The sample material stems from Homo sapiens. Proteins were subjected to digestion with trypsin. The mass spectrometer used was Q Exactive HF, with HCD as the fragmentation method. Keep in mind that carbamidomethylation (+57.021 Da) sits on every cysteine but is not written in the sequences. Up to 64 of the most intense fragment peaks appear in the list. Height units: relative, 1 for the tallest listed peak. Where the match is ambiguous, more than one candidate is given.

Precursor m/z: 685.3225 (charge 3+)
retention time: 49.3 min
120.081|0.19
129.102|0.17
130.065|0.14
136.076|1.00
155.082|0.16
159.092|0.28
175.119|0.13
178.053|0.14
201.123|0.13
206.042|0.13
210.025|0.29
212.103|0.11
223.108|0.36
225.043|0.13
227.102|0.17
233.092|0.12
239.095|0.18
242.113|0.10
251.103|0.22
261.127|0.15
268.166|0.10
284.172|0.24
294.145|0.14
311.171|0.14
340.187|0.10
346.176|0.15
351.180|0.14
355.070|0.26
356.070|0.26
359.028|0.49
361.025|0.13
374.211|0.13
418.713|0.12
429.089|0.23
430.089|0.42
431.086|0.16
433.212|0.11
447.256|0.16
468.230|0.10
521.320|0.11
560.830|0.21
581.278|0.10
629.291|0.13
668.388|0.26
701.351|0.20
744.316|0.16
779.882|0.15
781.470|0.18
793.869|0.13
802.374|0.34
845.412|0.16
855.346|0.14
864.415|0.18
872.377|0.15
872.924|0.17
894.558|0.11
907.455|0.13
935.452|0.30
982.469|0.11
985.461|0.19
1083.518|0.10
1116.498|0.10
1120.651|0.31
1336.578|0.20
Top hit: YSLSPGIGYMIQDTEDHK
Probability correct: 99%
PTMs: none | Formula: C90H136N22O31S | Calculated monoisotopic mass: 2052.9463 Da | Cleavages seen: 9 of 17 | Protein match: Inactive protein-arginine deiminase type-6 (PADI6, Q6TGC4) | Residues: 392-409 | Species: Homo sapiens | Measured neutral mass: 2052.946 Da
Ions assigned:
m/z 129.102: y1-H2O
m/z 136.076: imm. Y
m/z 223.108: a2
m/z 233.092: b2-H2O
m/z 242.113: SPG internal
m/z 251.103: b2
m/z 268.166: PGI internal
m/z 284.172: y2
m/z 346.176: b3-H2O
m/z 433.212: b4-H2O
m/z 629.291: y5
m/z 744.316: y6
m/z 793.869: y14-NH3++
m/z 802.374: y14++
m/z 855.346: y7-NH3
m/z 872.377: y7
m/z 985.461: y8
m/z 1116.498: y9
m/z 1336.578: y11
Likely interfering peptide: RHPYFYAPELLFFAKR [z=3] - y1 175.119, y4 521.320, y5 668.388, b5 701.351, y6 781.470, b6 864.415, y7 894.558, b7 935.452, y9 1120.651